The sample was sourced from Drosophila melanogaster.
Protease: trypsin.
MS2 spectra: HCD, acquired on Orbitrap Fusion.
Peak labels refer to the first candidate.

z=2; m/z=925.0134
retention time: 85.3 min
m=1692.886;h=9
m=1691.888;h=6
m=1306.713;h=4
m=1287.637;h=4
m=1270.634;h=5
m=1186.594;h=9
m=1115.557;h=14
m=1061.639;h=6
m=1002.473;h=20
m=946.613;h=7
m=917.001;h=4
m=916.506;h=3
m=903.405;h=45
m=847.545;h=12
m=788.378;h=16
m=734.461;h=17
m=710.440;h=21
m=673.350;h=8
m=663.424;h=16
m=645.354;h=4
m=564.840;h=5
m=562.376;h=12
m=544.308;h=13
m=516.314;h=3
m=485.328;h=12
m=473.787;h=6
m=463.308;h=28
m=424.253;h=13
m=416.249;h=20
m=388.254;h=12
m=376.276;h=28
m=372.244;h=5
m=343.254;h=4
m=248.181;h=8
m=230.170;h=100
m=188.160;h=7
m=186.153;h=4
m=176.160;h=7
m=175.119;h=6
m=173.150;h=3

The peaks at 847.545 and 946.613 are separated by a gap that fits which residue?
The match is valine (V): gap 99.068, residue mass 99.068.

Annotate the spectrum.
376.276 -> y1 +K(tmt), 463.308 -> y2 +S, 562.376 -> y3 +V, 663.424 -> y4 +T, 734.461 -> y5 +A, 847.545 -> y6 +L, 946.613 -> y7 +V, 1061.639 -> y8 +D, 416.249 -> b1 +(tmt)-W, 544.308 -> b2 +Q, 673.350 -> b3 +E, 788.378 -> b4 +D, 903.405 -> b5 +D, 1002.473 -> b6 +V, 1115.557 -> b7 +L, 1186.594 -> b8 +A, 1287.637 -> b9 +T, 388.254 -> a1, 516.314 -> a2, 645.354 -> a3, 230.170 -> cleaved tag

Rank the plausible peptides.
(tmt)-WQEDDVLATVSK(tmt) (0.99)

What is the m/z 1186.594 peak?
At m/z 1186.594 the ion is b8, which denotes the first 8 residues (WQEDDVLA), charge 1+.

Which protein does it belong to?
receptor protein serine/threonine kinase (tkv-RC, C7LA64), residues 525 to 536 (not unique: other genes encoding it, 2).